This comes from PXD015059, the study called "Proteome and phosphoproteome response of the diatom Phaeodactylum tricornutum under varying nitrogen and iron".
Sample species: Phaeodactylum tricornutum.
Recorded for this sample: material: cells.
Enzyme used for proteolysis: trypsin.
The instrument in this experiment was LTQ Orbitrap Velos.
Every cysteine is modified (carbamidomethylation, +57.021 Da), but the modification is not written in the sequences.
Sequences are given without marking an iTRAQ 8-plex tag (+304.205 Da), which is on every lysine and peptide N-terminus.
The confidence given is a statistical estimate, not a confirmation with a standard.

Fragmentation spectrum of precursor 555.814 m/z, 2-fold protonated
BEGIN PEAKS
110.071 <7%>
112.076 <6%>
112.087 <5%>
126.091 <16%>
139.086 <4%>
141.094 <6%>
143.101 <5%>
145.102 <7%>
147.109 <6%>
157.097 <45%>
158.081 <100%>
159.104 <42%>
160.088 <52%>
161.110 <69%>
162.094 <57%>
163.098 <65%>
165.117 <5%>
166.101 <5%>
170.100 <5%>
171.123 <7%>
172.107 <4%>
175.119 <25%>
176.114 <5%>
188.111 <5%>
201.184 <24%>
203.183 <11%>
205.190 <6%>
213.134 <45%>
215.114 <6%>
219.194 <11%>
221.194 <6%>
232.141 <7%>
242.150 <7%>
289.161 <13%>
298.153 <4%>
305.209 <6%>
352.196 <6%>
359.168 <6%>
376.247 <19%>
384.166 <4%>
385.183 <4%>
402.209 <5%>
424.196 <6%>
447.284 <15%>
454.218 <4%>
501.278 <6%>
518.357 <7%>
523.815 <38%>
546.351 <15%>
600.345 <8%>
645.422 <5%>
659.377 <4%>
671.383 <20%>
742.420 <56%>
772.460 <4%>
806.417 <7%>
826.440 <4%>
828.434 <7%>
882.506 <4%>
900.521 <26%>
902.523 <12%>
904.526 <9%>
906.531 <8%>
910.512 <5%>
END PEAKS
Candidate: AAVVSM[+15.9949]GR [fairly confident, 90%]
Mods: oxidation on M6 | Molecular formula: C39[13C]7H83N14[15N]O14S | Bond coverage: 6 of 7 | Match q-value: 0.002 | Organism: Phaeodactylum tricornutum
What each peak is:
- 175.119: y1
- 232.141: y2
- 376.247: b1
- 447.284: b2
- 546.351: b3
- 645.422: b4
- 215.114: y2-NH3
- 402.209: y4-CH4SO
- 501.278: y5-CH4SO
- 600.345: y6-CH4SO
- 671.383: y7-CH4SO
- 518.357: a3
- 523.815: parent-CH4SO^2
- 112.087: imm(R-NH3)
- 305.209: whole tag